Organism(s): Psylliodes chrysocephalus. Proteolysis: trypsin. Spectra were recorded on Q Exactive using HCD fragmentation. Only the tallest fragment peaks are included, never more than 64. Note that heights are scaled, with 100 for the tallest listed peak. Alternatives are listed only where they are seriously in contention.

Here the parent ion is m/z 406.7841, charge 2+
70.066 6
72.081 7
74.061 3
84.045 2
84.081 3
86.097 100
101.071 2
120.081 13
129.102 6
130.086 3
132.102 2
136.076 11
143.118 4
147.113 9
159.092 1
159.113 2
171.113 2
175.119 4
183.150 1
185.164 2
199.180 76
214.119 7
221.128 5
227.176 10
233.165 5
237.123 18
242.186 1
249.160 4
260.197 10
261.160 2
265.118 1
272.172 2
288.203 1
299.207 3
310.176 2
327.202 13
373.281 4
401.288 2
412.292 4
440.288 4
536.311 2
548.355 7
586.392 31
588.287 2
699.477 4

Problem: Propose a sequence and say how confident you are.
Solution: LIGGVLLK
ID confidence: near certain

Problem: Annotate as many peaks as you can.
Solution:
mz,ion
72.081,V immonium
84.081,K-NH3 immonium
86.097,L/I immonium
129.102,y1-H2O
130.086,y1-NH3
143.118,IG-CO internal
147.113,y1
171.113,IG internal
199.180,a2
214.119,GGV internal
227.176,b2
242.186,y2-H2O
260.197,y2
327.202,IGGV internal
373.281,y3
412.292,a5
440.288,b5
586.392,y6
699.477,y7

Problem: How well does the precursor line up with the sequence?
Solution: The expected m/z is 406.7838, making the error +0.6 ppm.

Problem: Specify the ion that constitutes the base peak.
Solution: Identity of m/z 86.097: L/I immonium - the immonium ion of leucine or isoleucine.